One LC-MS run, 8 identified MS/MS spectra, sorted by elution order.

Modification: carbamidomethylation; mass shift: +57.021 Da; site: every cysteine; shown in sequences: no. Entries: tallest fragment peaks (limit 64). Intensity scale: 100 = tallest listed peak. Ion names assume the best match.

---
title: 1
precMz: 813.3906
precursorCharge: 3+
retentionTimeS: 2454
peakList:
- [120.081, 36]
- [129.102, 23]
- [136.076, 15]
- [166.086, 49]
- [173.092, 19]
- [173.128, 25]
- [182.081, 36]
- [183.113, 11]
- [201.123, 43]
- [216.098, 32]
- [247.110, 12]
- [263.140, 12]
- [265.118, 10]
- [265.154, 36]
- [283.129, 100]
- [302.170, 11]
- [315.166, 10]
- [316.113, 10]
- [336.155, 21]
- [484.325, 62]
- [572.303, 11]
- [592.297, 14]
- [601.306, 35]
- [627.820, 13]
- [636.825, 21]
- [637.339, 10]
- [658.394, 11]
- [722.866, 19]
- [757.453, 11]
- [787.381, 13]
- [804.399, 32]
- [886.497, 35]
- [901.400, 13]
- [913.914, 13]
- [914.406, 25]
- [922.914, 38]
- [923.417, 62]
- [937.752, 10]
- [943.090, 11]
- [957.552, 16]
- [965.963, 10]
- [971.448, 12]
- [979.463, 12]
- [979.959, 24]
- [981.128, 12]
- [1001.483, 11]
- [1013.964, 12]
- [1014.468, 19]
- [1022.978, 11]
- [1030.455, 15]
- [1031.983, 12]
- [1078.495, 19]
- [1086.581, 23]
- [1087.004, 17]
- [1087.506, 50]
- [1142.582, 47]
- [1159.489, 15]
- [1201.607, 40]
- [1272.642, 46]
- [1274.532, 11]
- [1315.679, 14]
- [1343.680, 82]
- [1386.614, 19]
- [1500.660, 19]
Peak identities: 166.086 [y1]; 265.154 [y2]; 901.400 [b8]; 1030.455 [b9]; 1159.489 [b10]; 1386.614 [b12]; 1500.660 [b13]; 922.914 [b16^2]; 979.463 [b17^2]; 1022.978 [b18^2]; 1087.004 [b19^2]; 913.914 [b16-H2O^2]; 914.406 [b16-NH3^2]; 1013.964 [b18-H2O^2]; 1014.468 [b18-NH3^2]; 1078.495 [b19-NH3^2]; 201.123 [a2]; 315.166 [a3]; 120.081 [immonium F]; 923.417 [b16^2 M+1]; 979.959 [b17^2 M+1]; 1087.506 [b19^2 M+1]
Candidates: {"EVNGRESEEENLNKSEISQVF selected as M+1": 0.99}
Bond coverage: 10 of 20

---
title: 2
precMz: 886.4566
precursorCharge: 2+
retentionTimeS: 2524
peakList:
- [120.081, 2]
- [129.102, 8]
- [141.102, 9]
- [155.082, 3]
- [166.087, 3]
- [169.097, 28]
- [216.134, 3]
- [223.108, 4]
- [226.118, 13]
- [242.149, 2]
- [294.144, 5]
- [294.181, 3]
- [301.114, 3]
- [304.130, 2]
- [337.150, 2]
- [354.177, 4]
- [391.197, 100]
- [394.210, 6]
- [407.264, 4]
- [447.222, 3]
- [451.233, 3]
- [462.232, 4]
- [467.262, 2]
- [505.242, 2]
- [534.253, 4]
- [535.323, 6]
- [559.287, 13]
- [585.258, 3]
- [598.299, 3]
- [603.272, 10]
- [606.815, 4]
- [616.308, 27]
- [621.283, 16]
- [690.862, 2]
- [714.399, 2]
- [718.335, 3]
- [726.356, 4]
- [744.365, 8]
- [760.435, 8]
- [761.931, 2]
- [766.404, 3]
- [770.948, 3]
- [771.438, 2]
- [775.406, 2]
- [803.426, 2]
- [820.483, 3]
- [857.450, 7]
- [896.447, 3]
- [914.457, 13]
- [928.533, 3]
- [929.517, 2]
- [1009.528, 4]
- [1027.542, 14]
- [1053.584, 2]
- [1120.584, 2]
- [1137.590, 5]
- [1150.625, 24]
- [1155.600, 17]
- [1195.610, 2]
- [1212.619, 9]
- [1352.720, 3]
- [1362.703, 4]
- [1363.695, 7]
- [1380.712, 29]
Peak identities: 166.087 [y1]; 223.108 [y2]; 294.144 [y3]; 391.197 [y4]; 462.232 [y5]; 559.287 [y6]; 616.308 [y7]; 744.365 [y8]; 857.450 [y9]; 1053.584 [y11]; 1150.625 [y12]; 447.222 [b5]; 534.253 [b6]; 621.283 [b7]; 718.335 [b8]; 914.457 [b10]; 1027.542 [b11]; 1155.600 [b12]; 1212.619 [b13]; 606.815 [b13^2]; 1380.712 [b15]; 690.862 [b15^2]; 301.114 [b4-H2O]; 603.272 [b7-H2O]; 896.447 [b10-H2O]; 1009.528 [b11-H2O]; 1137.590 [b12-H2O]; 598.299 [b13-NH3^2]; 1362.703 [b15-H2O]; 1363.695 [b15-NH3]; 1352.720 [a15]; 141.102 [int. PA-CO]; 155.082 [int. GP]; 169.097 [int. PA]; 216.134 [int. SK]; 226.118 [int. GPA]; 242.149 [int. LQ]; 294.181 [int. PPV]; 354.177 [int. QGPA]; 394.210 [int. PAPAG]; 407.264 [int. PPVL]; 535.323 [int. PPVLQ]; 120.081 [immonium F]
Candidates: {"GSSSKSSPPVLQGPAPAGF selected as M+1": 0.99}
Bond coverage: 13 of 18

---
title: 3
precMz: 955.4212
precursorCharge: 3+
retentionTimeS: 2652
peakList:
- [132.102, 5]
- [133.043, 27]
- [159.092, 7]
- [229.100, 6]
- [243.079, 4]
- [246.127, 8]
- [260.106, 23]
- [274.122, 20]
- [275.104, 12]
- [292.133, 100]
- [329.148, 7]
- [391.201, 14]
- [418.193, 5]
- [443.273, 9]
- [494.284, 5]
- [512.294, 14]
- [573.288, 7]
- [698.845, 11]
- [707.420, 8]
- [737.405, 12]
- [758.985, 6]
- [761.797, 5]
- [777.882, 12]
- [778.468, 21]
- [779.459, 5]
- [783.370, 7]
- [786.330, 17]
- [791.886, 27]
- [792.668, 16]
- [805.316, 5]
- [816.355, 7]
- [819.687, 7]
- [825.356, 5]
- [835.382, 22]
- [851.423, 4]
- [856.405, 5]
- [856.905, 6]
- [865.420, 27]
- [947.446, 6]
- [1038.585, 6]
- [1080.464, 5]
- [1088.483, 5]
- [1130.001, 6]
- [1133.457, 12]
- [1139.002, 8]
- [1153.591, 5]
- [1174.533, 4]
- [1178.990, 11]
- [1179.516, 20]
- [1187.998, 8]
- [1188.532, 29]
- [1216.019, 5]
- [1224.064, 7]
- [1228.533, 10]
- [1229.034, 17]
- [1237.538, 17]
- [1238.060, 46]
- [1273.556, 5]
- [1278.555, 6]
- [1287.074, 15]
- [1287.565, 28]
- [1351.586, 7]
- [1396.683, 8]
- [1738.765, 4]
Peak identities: 132.102 [y1]; 292.133 [y2]; 391.201 [y3]; 443.273 [b4]; 835.382 [b7]; 418.193 [b7^2]; 1187.998 [b20^2]; 1237.538 [b21^2]; 1287.074 [b22^2]; 274.122 [y2-H2O]; 512.294 [b5-H3PO4]; 737.405 [b7-H3PO4]; 1088.483 [b19-H3PO4^2]; 1139.002 [b20-H3PO4^2]; 1178.990 [b20-H2O^2]; 1188.532 [b21-H3PO4^2]; 1228.533 [b21-H2O^2]; 1278.555 [b22-NH3^2]; 260.106 [int. VC]; 133.043 [immonium C(cam)]; 1229.034 [b21-H2O^2 M+1]; 1287.565 [b22^2 M+1]
Candidates: {"SRAKS[Phospho]PQPPVEEEDEHFDDTVVCL": 0.85}
Bond coverage: 6 of 23

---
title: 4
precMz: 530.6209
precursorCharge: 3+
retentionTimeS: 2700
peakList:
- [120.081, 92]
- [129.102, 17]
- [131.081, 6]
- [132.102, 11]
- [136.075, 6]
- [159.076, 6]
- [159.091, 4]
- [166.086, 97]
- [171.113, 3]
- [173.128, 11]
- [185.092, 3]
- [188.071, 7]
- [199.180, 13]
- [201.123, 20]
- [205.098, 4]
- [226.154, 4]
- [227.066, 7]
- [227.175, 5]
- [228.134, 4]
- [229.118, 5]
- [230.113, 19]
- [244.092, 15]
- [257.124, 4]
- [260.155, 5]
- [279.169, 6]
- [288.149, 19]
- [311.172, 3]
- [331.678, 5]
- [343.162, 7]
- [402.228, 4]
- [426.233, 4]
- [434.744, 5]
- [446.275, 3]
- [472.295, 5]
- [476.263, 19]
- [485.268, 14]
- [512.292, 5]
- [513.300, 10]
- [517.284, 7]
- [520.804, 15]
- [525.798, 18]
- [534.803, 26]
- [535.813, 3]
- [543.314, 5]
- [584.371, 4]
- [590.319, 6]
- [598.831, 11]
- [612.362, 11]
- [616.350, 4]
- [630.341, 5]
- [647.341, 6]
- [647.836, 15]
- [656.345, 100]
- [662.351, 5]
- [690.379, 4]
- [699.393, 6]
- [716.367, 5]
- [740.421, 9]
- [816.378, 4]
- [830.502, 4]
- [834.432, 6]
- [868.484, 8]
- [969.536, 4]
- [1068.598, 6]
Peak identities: 166.086 [y1]; 279.169 [y2]; 288.149 [b2]; 513.300 [b4]; 612.362 [b5]; 740.421 [b6]; 868.484 [b7]; 434.744 [b7^2]; 969.536 [b8]; 485.268 [b8^2]; 1068.598 [b9]; 534.803 [b9^2]; 598.831 [b10^2]; 656.345 [b11^2]; 426.233 [b7-NH3^2]; 476.263 [b8-H2O^2]; 525.798 [b9-H2O^2]; 590.319 [b10-NH3^2]; 647.341 [b11-H2O^2]; 647.836 [b11-NH3^2]; 260.155 [a2]; 584.371 [a5]; 173.128 [int. TV-CO]; 201.123 [int. TV]; 226.154 [int. PK]; 228.134 [int. VQ]; 229.118 [int. DL]; 230.113 [int. QT]; 244.092 [int. QD]; 257.124 [int. QQ]; 343.162 [int. VQD]; 120.081 [immonium F]
Candidates: {"RMPKVQQTVQDLF": 0.99}
Bond coverage: 10 of 12

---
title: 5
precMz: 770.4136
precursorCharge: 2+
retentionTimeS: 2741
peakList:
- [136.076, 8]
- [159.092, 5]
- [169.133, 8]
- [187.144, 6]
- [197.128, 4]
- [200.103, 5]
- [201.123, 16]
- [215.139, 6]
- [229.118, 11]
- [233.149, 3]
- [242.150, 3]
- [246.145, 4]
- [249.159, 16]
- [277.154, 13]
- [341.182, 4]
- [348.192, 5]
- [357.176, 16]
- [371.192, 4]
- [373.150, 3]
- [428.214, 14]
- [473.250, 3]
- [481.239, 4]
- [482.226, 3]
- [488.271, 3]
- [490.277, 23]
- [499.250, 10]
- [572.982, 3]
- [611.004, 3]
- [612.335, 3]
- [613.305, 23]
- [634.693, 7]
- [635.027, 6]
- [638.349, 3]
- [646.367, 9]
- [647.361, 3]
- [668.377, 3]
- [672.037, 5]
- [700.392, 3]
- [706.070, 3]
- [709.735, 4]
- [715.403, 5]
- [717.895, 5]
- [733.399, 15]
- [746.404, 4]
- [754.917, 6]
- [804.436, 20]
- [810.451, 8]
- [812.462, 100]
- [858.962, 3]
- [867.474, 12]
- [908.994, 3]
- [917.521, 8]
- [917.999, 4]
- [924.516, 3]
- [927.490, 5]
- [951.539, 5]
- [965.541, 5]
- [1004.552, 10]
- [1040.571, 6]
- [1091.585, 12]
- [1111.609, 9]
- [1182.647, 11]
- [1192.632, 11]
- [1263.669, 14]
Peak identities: 233.149 [y2]; 488.271 [y5]; 715.403 [y7]; 812.462 [y8]; 927.490 [y9]; 1040.571 [y10]; 1111.609 [y11]; 1182.647 [y12]; 229.118 [b2]; 357.176 [b3]; 428.214 [b4]; 499.250 [b5]; 612.335 [b6]; 215.139 [y2-H2O]; 481.239 [b5-H2O]; 482.226 [b5-NH3]; 201.123 [a2]; 200.103 [int. QA]; 242.150 [int. LQ]; 371.192 [int. AALD]
Candidates: {"DLQAALDPRAPASTL selected as M+1": 0.99}
Bond coverage: 9 of 14

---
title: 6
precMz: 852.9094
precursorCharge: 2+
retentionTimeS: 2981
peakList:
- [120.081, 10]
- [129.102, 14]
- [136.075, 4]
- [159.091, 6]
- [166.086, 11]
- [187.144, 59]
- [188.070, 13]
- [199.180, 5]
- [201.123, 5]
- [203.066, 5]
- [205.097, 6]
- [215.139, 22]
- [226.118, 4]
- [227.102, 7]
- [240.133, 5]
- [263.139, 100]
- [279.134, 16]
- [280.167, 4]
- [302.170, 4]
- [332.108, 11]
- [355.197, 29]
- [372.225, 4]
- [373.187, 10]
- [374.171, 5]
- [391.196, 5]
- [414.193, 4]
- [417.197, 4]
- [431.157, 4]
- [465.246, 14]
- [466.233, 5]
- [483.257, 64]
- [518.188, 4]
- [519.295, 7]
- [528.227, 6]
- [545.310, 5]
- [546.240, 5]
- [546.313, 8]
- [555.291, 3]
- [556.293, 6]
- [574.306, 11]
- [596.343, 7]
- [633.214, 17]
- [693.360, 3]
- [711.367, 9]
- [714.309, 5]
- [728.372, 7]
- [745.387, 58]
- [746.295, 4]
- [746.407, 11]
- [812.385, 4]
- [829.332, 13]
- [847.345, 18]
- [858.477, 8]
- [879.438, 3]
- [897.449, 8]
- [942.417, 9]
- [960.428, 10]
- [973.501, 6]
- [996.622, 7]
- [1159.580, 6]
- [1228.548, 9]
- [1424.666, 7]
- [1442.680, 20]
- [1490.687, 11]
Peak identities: 166.086 [y1]; 263.139 [y2]; 391.196 [y3]; 519.295 [y4]; 745.387 [y6]; 858.477 [y7]; 973.501 [y8]; 1159.580 [y9]; 1490.687 [y12]; 215.139 [b2]; 302.170 [b3]; 417.197 [b4]; 546.240 [b5]; 847.345 [b7]; 960.428 [b8]; 1442.680 [b12]; 373.187 [y3-H2O]; 374.171 [y3-NH3]; 528.227 [b5-H2O]; 714.309 [b6-H2O]; 829.332 [b7-H2O]; 942.417 [b8-H2O]; 1424.666 [b12-H2O]; 187.144 [a2]; 201.123 [int. IS]; 203.066 [int. SD]; 226.118 [int. QP]; 227.102 [int. PE]; 332.108 [int. SDE]; 355.197 [int. PEK]; 431.157 [int. DEW]; 483.257 [int. PEKQ]; 518.188 [int. SDEW]; 120.081 [immonium F]; 159.091 [immonium W]
Candidates: {"TISDEWDIPEKQPF": 0.99}
Bond coverage: 11 of 13

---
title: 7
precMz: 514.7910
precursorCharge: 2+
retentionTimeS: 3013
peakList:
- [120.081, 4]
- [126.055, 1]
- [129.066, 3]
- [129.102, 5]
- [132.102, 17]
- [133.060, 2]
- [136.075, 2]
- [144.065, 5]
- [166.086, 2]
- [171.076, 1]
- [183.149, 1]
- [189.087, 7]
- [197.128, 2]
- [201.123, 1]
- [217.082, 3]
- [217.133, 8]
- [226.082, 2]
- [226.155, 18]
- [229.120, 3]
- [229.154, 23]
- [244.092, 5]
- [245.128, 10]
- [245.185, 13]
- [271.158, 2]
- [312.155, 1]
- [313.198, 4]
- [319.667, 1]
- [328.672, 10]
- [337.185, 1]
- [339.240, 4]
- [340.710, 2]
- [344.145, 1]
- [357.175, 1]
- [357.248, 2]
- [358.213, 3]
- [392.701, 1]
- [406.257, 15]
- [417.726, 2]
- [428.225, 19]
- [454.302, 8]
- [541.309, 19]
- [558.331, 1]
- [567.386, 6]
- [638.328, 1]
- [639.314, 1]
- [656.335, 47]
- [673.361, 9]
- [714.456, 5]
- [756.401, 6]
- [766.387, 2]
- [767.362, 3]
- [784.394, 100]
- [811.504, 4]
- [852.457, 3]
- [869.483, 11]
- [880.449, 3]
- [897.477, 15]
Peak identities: 132.102 [y1]; 229.154 [y2]; 357.248 [y3]; 454.302 [y4]; 567.386 [y5]; 714.456 [y6]; 811.504 [y7]; 406.257 [y7^2]; 217.082 [b2]; 339.240 [y3-H2O]; 189.087 [a2]; 358.213 [int. PFL]; 120.081 [immonium F]
Candidates: {"DTPFLPKPL selected as M+1": 0.90}
Bond coverage: 7 of 8
Probably mixed in: RGVDLDQLL, 2+, precursor 514.79. Ions: 245.185 [y2]; 313.198 [b3]; 428.225 [b4]; 541.309 [b5]; 656.335 [b6]; 784.394 [b7]; 897.477 [b8]

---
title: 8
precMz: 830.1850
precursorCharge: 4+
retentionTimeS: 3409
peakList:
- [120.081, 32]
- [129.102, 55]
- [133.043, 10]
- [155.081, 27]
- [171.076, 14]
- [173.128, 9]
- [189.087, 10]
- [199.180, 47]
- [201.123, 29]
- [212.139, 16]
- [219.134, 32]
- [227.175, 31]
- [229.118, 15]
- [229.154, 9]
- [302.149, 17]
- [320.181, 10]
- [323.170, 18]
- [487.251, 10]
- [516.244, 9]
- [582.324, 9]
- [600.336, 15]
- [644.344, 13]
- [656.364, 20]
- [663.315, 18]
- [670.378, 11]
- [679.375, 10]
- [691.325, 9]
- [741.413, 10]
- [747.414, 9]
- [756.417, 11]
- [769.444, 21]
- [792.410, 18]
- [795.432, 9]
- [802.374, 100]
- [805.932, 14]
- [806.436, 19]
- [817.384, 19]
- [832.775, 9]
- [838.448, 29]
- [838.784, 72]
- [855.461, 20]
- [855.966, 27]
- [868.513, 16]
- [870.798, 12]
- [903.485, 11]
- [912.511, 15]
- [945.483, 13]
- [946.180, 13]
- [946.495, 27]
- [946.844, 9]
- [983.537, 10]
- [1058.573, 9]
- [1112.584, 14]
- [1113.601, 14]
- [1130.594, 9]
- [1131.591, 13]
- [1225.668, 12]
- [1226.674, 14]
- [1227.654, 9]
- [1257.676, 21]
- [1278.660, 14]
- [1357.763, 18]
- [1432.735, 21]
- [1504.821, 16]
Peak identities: 219.134 [y2]; 320.181 [y3]; 802.374 [y7]; 229.118 [b2]; 656.364 [b6]; 769.444 [b7]; 868.513 [b8]; 983.537 [b9]; 1112.584 [b10]; 1225.668 [b11]; 741.413 [b13^2]; 805.932 [b14^2]; 855.461 [b15^2]; 795.432 [b22^3]; 838.448 [b23^3]; 870.798 [b24^3]; 201.123 [a2]; 323.170 [int. PPQ]; 133.043 [immonium C(cam)]; 806.436 [b14^2 M+1]; 838.784 [b23^3 M+1]; 855.966 [b15^2 M+1]; 1226.674 [b11 M+1]
Candidates: {"DLEGKIIVDELKQEVISTSSKAEPPQCTSL selected as M+3": 0.99}
Bond coverage: 15 of 29

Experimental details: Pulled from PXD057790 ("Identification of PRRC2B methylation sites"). The sample originates from Homo sapiens. Anti-HA immunoprecipitation from HEK 293T cells; S-trap digestion with chymotrypsin, reduction and alkylation, Oasis HLB cleanup; nanoAcquity nanoLC on Q Exactive Plus, DDA Top10; Proteome Discoverer search for arginine methylation. Experimental condition: strain: HEK 293T; extract: chymotrypsin digest. The digesting enzyme was chymotrypsin. Fragmentation was carried out by HCD.